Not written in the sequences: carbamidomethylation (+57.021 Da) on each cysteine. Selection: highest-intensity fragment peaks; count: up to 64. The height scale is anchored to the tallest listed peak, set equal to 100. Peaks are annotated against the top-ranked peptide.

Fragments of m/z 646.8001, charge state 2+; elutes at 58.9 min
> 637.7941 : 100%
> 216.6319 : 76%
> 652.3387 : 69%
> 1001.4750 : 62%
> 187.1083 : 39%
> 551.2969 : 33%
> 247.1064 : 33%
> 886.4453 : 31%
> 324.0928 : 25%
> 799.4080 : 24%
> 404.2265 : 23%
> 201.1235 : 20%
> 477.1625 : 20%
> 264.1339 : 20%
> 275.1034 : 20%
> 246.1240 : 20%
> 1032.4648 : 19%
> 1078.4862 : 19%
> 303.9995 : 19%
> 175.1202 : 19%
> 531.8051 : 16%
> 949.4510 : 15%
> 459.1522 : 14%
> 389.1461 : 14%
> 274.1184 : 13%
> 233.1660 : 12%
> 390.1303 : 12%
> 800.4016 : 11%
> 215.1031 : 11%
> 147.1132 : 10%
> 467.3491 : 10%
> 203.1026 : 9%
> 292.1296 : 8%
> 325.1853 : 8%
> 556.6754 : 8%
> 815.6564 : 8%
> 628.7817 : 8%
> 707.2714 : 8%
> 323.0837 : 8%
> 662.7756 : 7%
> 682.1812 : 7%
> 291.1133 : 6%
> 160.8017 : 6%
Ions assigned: y1 +R = 175.1202, y4 +SAA = 404.2265, y5 +F = 551.2969, y6 +T = 652.3387, y7 +F = 799.4080, y8 +S = 886.4453, y9 +D = 1001.4750, b2 +QY = 292.1296, b2-H2O = 274.1184, b2-NH3 = 275.1034, b3-H2O = 389.1461, b3-NH3 = 390.1303, b4-NH3 = 477.1625, a2 = 264.1339, prec-H2O²⁺ = 637.7941
Candidate: QYDSFTFSAAR, probability 0.99
Elemental formula: C58H81N15O19; Calculated monoisotopic mass: 1291.5833 Da; Precursor mass error: +1.8 ppm; Explained intensity: 51%; Bond coverage: 7 of 10; Protein match: Transmembrane emp24 domain-containing protein 7 (tmed7, F1RAM9); Position in protein: 84-94

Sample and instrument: Biological source: Danio rerio. Recorded for this sample: material: photoreceptor outer segments (retina); genotype: wild type sibling; time: adult, 5 months; extract: sucrose gradient enriched outer segments. The sample was digested using trypsin. Acquired on Q Exactive HF with HCD.